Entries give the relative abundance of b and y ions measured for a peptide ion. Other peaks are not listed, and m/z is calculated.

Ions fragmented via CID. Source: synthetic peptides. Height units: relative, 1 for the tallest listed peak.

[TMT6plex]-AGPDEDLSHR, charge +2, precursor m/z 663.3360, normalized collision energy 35
301.207 0.10 b1
312.178 0.01 y2
358.229 0.06 b2
399.210 0.02 y3
436.199 0.06 y7^2
455.282 0.01 b3
484.725 0.01 y8^2
512.294 0.97 y4
513.236 0.23 y9^2
570.308 0.64 b4
576.280 0.06 b9^2
627.321 0.22 y5
699.351 0.10 b5
756.363 0.43 y6
814.378 1.00 b6
871.390 0.02 y7
927.462 0.07 b7
968.443 0.08 y8
1014.494 0.09 b8
1025.465 0.15 y9
1151.553 0.17 b9

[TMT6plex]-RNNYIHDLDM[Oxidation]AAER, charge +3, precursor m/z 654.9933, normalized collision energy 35
375.199 0.12 y3
389.214 0.12 b4^2
446.236 0.18 y4
514.285 0.29 b6^2
537.238 0.06 y9^2
571.799 1.00 b7^2
593.271 0.18 y5
593.780 0.06 y10^2
628.341 0.41 b8^2
685.854 0.71 b9^2
821.382 0.18 y7
890.505 0.12 b5
894.930 0.18 b13^2
936.409 0.12 y8

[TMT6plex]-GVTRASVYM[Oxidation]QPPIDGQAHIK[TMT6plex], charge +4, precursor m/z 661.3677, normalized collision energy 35
313.713 0.25 y3^2
349.232 0.12 y4^2
376.276 0.71 y1
435.589 0.04 y10^3
441.772 0.62 y6^2
489.360 0.62 y2
499.285 0.08 y7^2
532.309 0.12 b8^2
581.641 0.04 y13^3
604.353 0.08 y9^2
605.826 0.17 b9^2
614.664 0.08 y14^3
626.419 0.46 y3
643.409 0.17 b4
643.675 0.12 y15^3
652.880 0.17 y10^2
669.856 0.46 b10^2
697.456 0.29 y4
718.382 0.50 b11^2
719.388 0.25 y17^3
756.398 0.21 b19^3
790.427 0.04 y12^2
823.450 0.33 b13^2
880.964 1.00 b14^2
882.536 0.33 y6
909.474 0.12 b15^2
973.504 0.29 b16^2
997.563 0.04 y7
1000.527 0.04 y16^2
1009.022 0.50 b17^2

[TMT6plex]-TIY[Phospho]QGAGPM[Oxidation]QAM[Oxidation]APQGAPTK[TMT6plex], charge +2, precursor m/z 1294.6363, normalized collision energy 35
376.276 0.05 y1
444.302 0.03 b2
477.323 0.02 y2
574.376 0.68 y3
645.413 0.09 y4
687.332 0.05 b3
702.435 0.20 y5
815.390 0.13 b4
830.493 0.03 y6
872.412 0.09 b5
927.546 1.00 y7
943.449 0.27 b6
998.583 0.34 y8
1000.470 0.23 b7
1072.989 0.02 y18^2
1097.523 0.01 b8
1129.531 0.03 y19^2
1145.619 0.12 y9
1216.656 0.20 y10
1244.558 0.17 b9
1344.714 0.06 y11
1372.617 0.09 b10
1443.654 0.11 b11
1588.802 0.09 y13
1590.689 0.14 b12
1645.824 0.17 y14
1661.727 0.27 b13
1716.861 0.03 y15
1758.779 0.01 b14
1773.882 0.06 y16
1886.838 0.06 b15
1901.941 0.02 y17
1943.859 0.01 b16

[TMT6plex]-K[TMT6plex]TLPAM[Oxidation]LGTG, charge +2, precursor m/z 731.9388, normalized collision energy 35
485.328 0.12 b5^2
494.228 0.03 y5
558.846 0.79 b6^2
587.428 0.13 b1
615.388 0.85 b7^2
643.899 0.51 b8^2
662.318 0.70 y7
688.476 0.11 b2
694.423 1.00 b9^2
775.402 0.04 y8
801.560 0.59 b3
876.450 0.02 y9
969.650 0.13 b5
1116.685 0.08 b6
1229.769 0.02 b7

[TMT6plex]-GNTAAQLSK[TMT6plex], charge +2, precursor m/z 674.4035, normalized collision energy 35
287.192 0.14 b1
376.276 0.88 y1
388.247 0.05 y5^2
401.235 0.20 b2
463.308 0.83 y2
474.290 0.24 y7^2
502.282 0.36 b3
573.319 0.66 b4
576.392 0.63 y3
644.357 1.00 b5
704.450 0.51 y4
772.415 0.86 b6
775.488 0.66 y5
846.525 0.73 y6
885.499 0.74 b7
947.572 0.28 y7
972.531 0.45 b8
1061.615 0.10 y8

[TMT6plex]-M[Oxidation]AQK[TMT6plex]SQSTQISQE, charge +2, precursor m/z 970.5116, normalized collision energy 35
363.151 0.02 y3
377.206 0.05 b1
448.243 0.02 b2
476.235 0.02 y4
574.829 0.06 b6^2
576.301 0.04 b3
604.294 0.05 y5
618.345 0.06 b7^2
668.868 0.15 b8^2
705.341 0.02 y6
732.898 0.87 b9^2
782.412 0.02 y12^2
789.440 1.00 b10^2
792.373 0.26 y7
832.956 0.38 b11^2
896.985 0.83 b12^2
920.432 0.11 y8
933.559 0.12 b4
1007.464 0.04 y9
1020.591 0.06 b5
1148.650 0.12 b6
1235.682 0.09 b7
1336.729 0.09 b8
1364.722 0.10 y10
1464.788 0.06 b9
1492.781 0.05 y11
1563.818 0.11 y12
1577.872 0.04 b10
1664.904 0.02 b11

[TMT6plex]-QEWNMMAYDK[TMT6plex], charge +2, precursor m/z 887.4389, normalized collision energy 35
358.229 0.20 b1
376.276 1.00 y1
487.271 0.42 b2
491.303 0.15 y2
644.307 0.01 y8^2
654.366 0.33 y3
673.351 0.22 b3
708.828 0.01 y9^2
725.403 0.38 y4
787.394 0.42 b4
856.444 0.50 y5
918.434 0.31 b5
987.484 0.23 y6
1049.475 0.31 b6
1101.527 0.28 y7
1120.512 0.29 b7
1283.575 0.14 b8
1287.606 0.35 y8
1398.602 0.82 b9
1416.649 0.25 y9

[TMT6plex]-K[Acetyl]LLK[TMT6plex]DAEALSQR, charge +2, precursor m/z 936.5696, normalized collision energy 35
390.210 0.04 y3
400.276 0.15 b1
503.294 0.03 y4
513.360 0.10 b2
574.331 0.32 y5
585.387 0.03 b6^2
623.851 0.02 y9^2
626.444 0.07 b3
649.908 0.12 b7^2
680.393 0.04 y10^2
685.426 0.17 b8^2
703.373 0.04 y6
736.935 0.11 y11^2
741.968 0.12 b9^2
774.410 0.99 y7
785.484 0.04 b10^2
849.514 0.12 b11^2
889.437 0.15 y8
983.702 0.13 b4
1098.729 1.00 b5
1169.766 0.06 b6
1246.695 0.10 y9
1298.808 0.27 b7
1359.779 0.10 y10
1369.846 0.07 b8
1472.863 0.14 y11
1482.930 0.08 b9
1569.962 0.02 b10
1698.020 0.08 b11

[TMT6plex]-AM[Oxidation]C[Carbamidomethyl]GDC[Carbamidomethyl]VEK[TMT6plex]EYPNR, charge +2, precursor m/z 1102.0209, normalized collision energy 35
386.215 0.08 y3
549.278 0.53 y4
608.273 0.04 b3
678.321 0.14 y5
712.364 0.24 y9^2
769.877 0.06 y10^2
780.322 0.56 b5
798.388 0.03 y11^2
878.403 0.15 y12^2
909.417 0.03 b11^2
940.352 0.06 b6
951.921 0.14 y13^2
957.944 0.04 b12^2
1014.965 0.11 b13^2
1035.578 0.56 y6
1039.421 0.30 b7
1164.621 0.11 y7
1168.463 0.33 b8
1263.689 0.03 y8
1423.720 1.00 y9
1525.721 0.10 b9
1538.747 0.03 y10
1595.769 0.06 y11
1654.764 0.44 b10
1755.799 0.05 y12
1817.827 0.15 b11

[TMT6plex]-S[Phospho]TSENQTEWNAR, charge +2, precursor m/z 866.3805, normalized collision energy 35
246.156 0.02 y2
360.199 0.10 y3
397.169 0.19 b1
498.216 0.03 b2
546.278 1.00 y4
585.248 0.03 b3
617.776 0.03 y10^2
668.300 0.02 y11^2
675.321 0.25 y5
714.291 0.25 b4
776.369 0.37 y6
828.334 0.26 b5
904.427 0.23 y7
956.392 0.16 b6
1018.470 0.78 y8
1057.440 0.01 b7
1147.513 0.25 y9
1186.483 0.26 b8
1234.545 0.33 y10
1335.592 0.56 y11
1372.562 0.11 b9
1486.605 0.05 b10
1557.642 0.08 b11